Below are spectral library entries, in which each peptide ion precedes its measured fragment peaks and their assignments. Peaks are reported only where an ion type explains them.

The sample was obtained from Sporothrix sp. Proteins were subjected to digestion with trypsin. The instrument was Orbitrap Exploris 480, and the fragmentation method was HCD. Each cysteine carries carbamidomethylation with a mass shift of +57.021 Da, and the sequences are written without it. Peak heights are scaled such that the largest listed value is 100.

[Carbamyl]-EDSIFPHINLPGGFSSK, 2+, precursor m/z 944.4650
120.081	86	F immonium
129.102	71	y1-H2O
130.086	15	y1-NH3
147.113	33	y1
155.082	14	int(PG)
173.056	20	b1
173.129	13	int(SI-CO)
183.149	30	int(LP-CO)
201.123	17	int(SI)
211.144	27	int(LP)
212.103	27	int(PGG)
228.135	14	int(IN)
234.145	15	y2
235.119	32	int(PH)
251.150	13	int(HI)
288.082	20	b2
321.178	22	y3
347.121	18	a3
357.104	70	b3-H2O
375.114	51	b3
470.188	42	b4-H2O
575.335	17	int(PHINL)
578.812	19	y11++
627.337	51	y12++
679.341	100	y7
700.869	15	y13++
701.370	16	y13++ iso1
792.424	16	y8
869.385	16	b7
906.473	42	y9
1019.554	33	y10
1096.515	21	b9
1156.609	24	y11
1209.599	18	b10
1253.663	88	y12
1400.735	20	y13
Confidence: strong